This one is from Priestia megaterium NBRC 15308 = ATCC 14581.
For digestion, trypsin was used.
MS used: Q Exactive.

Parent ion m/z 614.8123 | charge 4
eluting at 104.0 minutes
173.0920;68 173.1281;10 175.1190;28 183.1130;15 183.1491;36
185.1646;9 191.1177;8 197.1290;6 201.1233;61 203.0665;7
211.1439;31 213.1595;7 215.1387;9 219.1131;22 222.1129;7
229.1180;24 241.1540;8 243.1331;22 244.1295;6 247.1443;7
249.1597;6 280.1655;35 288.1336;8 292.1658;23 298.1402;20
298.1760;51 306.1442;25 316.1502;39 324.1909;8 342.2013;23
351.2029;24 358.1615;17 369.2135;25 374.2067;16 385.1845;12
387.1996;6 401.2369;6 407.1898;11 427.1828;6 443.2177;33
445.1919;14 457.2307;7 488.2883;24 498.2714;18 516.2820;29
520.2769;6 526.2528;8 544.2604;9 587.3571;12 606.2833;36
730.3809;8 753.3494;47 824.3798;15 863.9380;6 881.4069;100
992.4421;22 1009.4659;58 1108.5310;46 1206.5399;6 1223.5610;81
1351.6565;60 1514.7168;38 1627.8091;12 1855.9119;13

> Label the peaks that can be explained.
175.1190	y1
443.2177	y3
222.1129	y3^2
606.2833	y4
753.3494	y5
824.3798	y6
881.4069	y7
1009.4659	y8
1108.5310	y9
1223.5610	y10
1351.6565	y11
1514.7168	y12
1627.8091	y13
863.9380	y14^2
1855.9119	y15
173.0920	b2
992.4421	y8-17
1206.5399	y10-17
173.1281	internal LS-28
183.1130	internal LS-18
185.1646	internal VI-28
191.1177	internal AF-28
201.1233	internal LS
203.0665	internal SD
213.1595	internal VI
215.1387	internal IE-28
219.1131	internal AF
229.1180	internal DI
243.1331	internal IE
244.1295	internal KD
292.1658	internal YK
298.1402	internal LSD-18
316.1502	internal LSD
324.1909	internal IEV-18
342.2013	internal IEV
358.1615	internal DIE
407.1898	internal YKD
445.1919	internal SDIE
457.2307	internal DIEV
520.2769	internal IYKD

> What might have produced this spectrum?
TALSDIEVIYKDVQGAFYHMR
Assignment confidence: near certain

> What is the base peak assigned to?
That peak, m/z 881.4069, is y7: the last 7 residues (GAFYHMR), charge 1+.